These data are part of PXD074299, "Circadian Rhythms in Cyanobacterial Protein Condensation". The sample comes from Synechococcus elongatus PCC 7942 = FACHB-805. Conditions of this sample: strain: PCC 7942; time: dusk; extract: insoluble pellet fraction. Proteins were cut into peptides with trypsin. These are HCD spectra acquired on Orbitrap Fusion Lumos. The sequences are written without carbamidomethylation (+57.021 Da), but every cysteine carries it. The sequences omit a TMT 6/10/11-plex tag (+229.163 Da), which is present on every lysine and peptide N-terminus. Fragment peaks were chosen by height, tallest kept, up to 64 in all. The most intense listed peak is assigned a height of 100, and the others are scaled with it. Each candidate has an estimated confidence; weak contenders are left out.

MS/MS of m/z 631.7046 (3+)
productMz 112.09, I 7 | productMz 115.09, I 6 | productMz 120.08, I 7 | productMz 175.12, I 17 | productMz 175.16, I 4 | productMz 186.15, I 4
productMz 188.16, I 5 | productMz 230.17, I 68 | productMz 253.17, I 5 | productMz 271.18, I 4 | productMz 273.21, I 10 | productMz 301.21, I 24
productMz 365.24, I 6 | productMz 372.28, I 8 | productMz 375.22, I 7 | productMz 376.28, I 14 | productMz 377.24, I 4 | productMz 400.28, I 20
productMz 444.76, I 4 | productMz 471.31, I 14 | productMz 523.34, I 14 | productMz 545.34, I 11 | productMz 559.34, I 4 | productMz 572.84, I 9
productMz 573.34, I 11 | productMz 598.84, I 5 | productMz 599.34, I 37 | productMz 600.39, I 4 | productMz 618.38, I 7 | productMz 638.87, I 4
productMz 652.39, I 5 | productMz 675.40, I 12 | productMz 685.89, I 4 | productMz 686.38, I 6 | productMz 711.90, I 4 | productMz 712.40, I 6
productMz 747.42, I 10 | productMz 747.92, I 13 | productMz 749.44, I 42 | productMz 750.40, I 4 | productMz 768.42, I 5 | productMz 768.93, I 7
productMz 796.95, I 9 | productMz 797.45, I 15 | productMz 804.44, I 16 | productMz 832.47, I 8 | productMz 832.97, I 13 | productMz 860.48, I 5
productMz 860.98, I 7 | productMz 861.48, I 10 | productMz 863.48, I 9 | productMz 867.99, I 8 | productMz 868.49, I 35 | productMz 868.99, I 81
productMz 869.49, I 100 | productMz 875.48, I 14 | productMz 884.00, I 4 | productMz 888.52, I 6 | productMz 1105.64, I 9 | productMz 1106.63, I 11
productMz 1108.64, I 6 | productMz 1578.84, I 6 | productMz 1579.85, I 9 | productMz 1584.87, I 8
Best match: AVAFGEALRPEFK
Conf.: very high, 99%
Modified residues: only the fixed ones
Molecular formula: C83[13C]8H143N19[15N]2O22
Error: -0.3 ppm
Share of listed intensity explained: 47%
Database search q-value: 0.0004
Protein: Serine hydroxymethyltransferase (glyA, Q31RK5)
Protein's organism: Synechococcus elongatus
Order not shown by the fragments: L8-R9
Peak labels: 376.28 y1+ | 523.34 y2+ | 652.39 y3+ | 749.44 y4+ | 375.22 y4++ | 545.34 y7++ | 711.90 y10++ | 747.42 y11++ | 796.95 y12++ | 301.21 b1+ | 400.28 b2+ | 471.31 b3+ | 618.38 b4+ | 675.40 b5+ | 804.44 b6+ | 875.48 b7+ | 572.84 b9++ | 685.89 b11++ | 888.52 y5-NH3+ | 444.76 y5-NH3++ | 273.21 a1+ | 372.28 a2+ | 112.09 immonium R-NH3 | 120.08 immonium F | 230.17 whole tag | 573.34 b9++ 13C | 686.38 b11++ 13C | 712.40 y10++ 13C | 747.92 y11++ 13C | 797.45 y12++ 13C